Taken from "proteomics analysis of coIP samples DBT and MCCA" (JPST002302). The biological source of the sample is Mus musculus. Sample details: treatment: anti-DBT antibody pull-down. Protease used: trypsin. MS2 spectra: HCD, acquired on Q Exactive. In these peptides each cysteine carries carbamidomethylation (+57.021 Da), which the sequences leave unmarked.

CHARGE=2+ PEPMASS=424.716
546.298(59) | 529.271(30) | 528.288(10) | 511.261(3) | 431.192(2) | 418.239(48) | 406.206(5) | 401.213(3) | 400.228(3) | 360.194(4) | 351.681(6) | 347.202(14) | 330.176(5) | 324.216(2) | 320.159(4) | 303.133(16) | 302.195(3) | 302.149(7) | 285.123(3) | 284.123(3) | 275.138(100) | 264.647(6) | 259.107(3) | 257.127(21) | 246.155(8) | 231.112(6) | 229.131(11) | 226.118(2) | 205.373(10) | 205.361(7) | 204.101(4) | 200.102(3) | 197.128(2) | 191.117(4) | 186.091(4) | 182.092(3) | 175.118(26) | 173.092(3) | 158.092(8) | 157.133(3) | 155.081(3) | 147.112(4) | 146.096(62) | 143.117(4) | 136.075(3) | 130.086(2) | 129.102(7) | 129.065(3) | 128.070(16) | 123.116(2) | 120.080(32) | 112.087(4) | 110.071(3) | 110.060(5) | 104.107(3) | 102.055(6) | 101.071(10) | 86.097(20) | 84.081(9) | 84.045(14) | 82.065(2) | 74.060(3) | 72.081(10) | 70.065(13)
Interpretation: (+26.02)-EFQATAR
Assignment confidence: good
Could also be: none close
Bonds covered: 5 of 6
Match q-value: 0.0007
Organism: Mus musculus
Peak assignments:
| m/z | ion |
|---|---|
| 74.060 | Imm-T |
| 84.045 | Imm-E-H2O |
| 101.071 | Imm-Q |
| 102.055 | Imm-E |
| 112.087 | Imm-R-NH3 |
| 120.080 | Imm-F |
| 128.070 | a1 |
| 155.081 | int. AT-H2O |
| 158.092 | y1-NH3 |
| 173.092 | int. AT |
| 175.118 | y1 |
| 200.102 | int. QA |
| 229.131 | y2-NH3 |
| 246.155 | y2 |
| 264.647 | y5-H2O 2+ |
| 275.138 | a2 |
| 285.123 | b2-H2O |
| 303.133 | b2 |
| 330.176 | y3-NH3 |
| 347.202 | y3 |
| 400.228 | y4-H2O |
| 401.213 | y4-NH3 |
| 418.239 | y4 |
| 431.192 | b3 |
| 528.288 | y5-H2O |
| 529.271 | y5-NH3 |
| 546.298 | y5 |